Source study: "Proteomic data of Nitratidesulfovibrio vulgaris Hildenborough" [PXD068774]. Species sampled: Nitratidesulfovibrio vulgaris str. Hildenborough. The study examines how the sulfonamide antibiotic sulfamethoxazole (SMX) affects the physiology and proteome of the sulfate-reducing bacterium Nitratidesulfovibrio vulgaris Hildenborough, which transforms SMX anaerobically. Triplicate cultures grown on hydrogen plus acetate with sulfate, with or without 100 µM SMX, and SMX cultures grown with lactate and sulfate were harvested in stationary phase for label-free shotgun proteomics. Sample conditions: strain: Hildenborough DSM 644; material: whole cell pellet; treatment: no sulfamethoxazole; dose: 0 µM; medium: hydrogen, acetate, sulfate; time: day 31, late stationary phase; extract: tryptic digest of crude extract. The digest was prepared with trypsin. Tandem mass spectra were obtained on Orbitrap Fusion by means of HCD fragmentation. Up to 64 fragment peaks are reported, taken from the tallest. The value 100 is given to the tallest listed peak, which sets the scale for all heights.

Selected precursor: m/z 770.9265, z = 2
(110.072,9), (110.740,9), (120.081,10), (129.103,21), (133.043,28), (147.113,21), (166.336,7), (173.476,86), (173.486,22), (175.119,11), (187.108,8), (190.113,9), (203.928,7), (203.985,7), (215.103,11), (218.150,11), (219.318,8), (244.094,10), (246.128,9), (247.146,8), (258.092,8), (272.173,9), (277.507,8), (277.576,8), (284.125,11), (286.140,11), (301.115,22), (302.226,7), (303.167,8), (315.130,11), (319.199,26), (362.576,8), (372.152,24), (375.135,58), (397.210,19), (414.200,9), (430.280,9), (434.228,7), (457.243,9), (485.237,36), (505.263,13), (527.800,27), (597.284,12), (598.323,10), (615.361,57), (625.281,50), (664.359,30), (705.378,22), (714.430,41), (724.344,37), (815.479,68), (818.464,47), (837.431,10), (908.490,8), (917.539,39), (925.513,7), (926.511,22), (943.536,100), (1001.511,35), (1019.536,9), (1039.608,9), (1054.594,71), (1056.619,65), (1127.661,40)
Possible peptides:
* IGDQALQTVGQALAR	confident
Elemental formula: C65H113N21O22
Explained intensity: 38%
Bonds covered: 9 of 14
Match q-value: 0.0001
Order not fixed by the main ion series: I1-D3, G10-Q11, A12-A14
Marked peaks:
- y1, 175.119
- y4, 430.280
- y6, 615.361
- y7, 714.430
- y8, 815.479
- y9, 943.536
- y10, 1056.619
- y11, 1127.661
- b3, 286.140
- b4, 414.200
- b5, 485.237
- b6, 598.323
- y14-H2O²⁺, 705.378
- b9-H2O, 908.490
- a5, 457.243
- GDQ internal, 301.115
- DQA internal, 315.130
- GDQA internal, 372.152
Probably mixed in: DVC[+57.0215]IHVISLADTAK, charge 2, m/z 771.40; its peaks: y1 147.113, b2 215.103, y2 218.150, y3 319.199, b3 375.135, y4 434.228, y5 505.263, b5 625.281, b6 724.344, y8 818.464, b7 837.431, y9 917.539, y10 1054.594